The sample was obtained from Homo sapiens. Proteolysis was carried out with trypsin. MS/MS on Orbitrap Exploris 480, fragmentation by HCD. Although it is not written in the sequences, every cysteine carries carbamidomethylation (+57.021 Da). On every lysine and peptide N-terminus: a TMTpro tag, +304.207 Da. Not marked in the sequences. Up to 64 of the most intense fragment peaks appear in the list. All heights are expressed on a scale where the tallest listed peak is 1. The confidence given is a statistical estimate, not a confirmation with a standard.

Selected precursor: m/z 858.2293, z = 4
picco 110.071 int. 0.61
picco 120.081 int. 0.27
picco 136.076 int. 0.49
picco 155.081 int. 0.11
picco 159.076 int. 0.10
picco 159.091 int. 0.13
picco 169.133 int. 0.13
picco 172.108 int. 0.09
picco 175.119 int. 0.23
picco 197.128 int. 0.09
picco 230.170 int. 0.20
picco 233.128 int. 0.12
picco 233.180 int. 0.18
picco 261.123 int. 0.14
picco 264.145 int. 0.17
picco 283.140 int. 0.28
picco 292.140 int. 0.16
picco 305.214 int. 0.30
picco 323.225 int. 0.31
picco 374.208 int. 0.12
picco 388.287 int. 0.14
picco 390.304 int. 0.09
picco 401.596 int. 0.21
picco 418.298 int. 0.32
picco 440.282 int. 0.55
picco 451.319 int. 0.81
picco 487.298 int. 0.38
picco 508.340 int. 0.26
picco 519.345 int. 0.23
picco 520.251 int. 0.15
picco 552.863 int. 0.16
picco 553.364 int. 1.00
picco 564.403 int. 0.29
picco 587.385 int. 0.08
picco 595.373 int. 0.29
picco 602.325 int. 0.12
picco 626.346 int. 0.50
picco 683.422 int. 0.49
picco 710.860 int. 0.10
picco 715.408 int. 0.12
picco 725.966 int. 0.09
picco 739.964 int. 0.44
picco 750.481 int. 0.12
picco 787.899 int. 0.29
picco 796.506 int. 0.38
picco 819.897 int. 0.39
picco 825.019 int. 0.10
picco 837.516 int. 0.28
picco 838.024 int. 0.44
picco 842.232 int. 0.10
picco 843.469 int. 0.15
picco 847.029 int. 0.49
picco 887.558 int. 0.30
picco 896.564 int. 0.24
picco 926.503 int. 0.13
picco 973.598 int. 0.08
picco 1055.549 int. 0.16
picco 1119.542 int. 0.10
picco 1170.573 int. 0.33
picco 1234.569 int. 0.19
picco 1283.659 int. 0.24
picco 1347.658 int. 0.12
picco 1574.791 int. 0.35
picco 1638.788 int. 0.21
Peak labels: y1 +R 175.119; y4 +IQA 487.298; y5 +D 602.325; y6 +L 715.408; y7 +Q 843.469; y9 +EM(ox) 1119.542; y10 +D 1234.569; y11 +L 1347.658; y14 +PGH 1638.788; y14++ 819.897; b1 +I 418.298; b2 +T 519.345; b5++ +PGK 553.364; b7++ +PY 683.422; b8++ +I 739.964; b9++ +L 796.506; b10++ +T 847.029; b11++ +V 896.564; b13++ +PG 973.598; y8-CH4SO 926.503; y9-CH4SO 1055.549; y10-CH4SO 1170.573; y11-CH4SO 1283.659; y14-CH4SO 1574.791; y14-CH4SO++ 787.899; b10-H2O++ 838.024; b11-H2O++ 887.558; a1 390.304; parent-CH4SO++++ 842.232; internal-PG 155.081; internal-VP-CO 169.133; internal-VP 197.128; internal-PY-CO 233.128; internal-PY 261.123; internal-PGH 292.140; internal-PYI 374.208; internal-PGHLD 520.251; internal-PGK 587.385; H immonium 110.071; Y immonium 136.076; cleaved tag 305.214
Top candidate: ITPGKPYILTVPGHLDEM(ox)QLDIQAR
Reliability: 0.99
PTMs: oxidation on M18
Formula: C142[13C]14H255N35[15N]4O44S
Calculated monoisotopic mass: 3428.8987 Da
Explained intensity: 65%
Cleavages seen: 17 of 24
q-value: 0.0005
Order not fixed by the main ion series: P3-K5, P6-Y7, P12-G13, E17-M18, I22-A24